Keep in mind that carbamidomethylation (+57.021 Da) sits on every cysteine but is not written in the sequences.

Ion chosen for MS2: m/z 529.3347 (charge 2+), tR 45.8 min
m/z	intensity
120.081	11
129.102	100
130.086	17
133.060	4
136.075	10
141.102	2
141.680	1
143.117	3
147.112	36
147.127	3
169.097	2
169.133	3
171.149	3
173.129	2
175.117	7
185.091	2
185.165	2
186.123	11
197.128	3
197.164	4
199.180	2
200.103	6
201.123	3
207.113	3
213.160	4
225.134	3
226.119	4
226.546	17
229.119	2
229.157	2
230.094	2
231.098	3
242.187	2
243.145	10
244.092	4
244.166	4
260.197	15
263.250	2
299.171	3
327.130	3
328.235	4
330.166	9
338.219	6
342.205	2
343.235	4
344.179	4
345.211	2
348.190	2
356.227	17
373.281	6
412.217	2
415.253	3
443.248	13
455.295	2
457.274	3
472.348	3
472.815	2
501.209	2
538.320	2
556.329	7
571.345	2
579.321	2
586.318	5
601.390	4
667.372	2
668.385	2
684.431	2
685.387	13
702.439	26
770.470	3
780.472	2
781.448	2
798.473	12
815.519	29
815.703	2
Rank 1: GGKLTEVLIK (prob. 0.99)
PTMs: none
Molecular formula: C48H88N12O14
Calculated monoisotopic mass: 1056.6543 Da
Error: +0.5 ppm
Matched intensity: 73%
Cleavages seen: 7 of 9
Protein match: Bifunctional UDP-sugar hydrolase/5'-nucleotidase (CBS1_01430, A0ABX5QQ00)
Location: 431-440
Assignments: 147.112 y1+, 260.197 y2+, 373.281 y3+, 472.348 y4+, 601.390 y5+, 702.439 y6+, 815.519 y7+, 243.145 b3+, 356.227 b4+, 457.274 b5+, 586.318 b6+, 685.387 b7+, 798.473 b8+, 129.102 y1-H2O+, 130.086 y1-NH3+, 242.187 y2-H2O+, 684.431 y6-H2O+, 225.134 b3-H2O+, 226.119 b3-NH3+, 338.219 b4-H2O+, 667.372 b7-H2O+, 781.448 b8-NH3+, 328.235 a4+, 770.470 a8+, 185.165 internal VL-CO, 186.123 internal GK, 201.123 internal EV-CO, 213.160 internal VL, 229.119 internal EV, 231.098 internal TE, 330.166 internal TEV, 343.235 internal KLT, 344.179 internal LTE, 443.248 internal LTEV

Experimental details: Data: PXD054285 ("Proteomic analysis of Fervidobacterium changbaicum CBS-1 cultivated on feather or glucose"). The biological material was derived from Fervidobacterium changbaicum. Sample details: strain: CBS-1; genome: CP026721. Digestion of the proteins employed trypsin. Acquired on Orbitrap Exploris 480.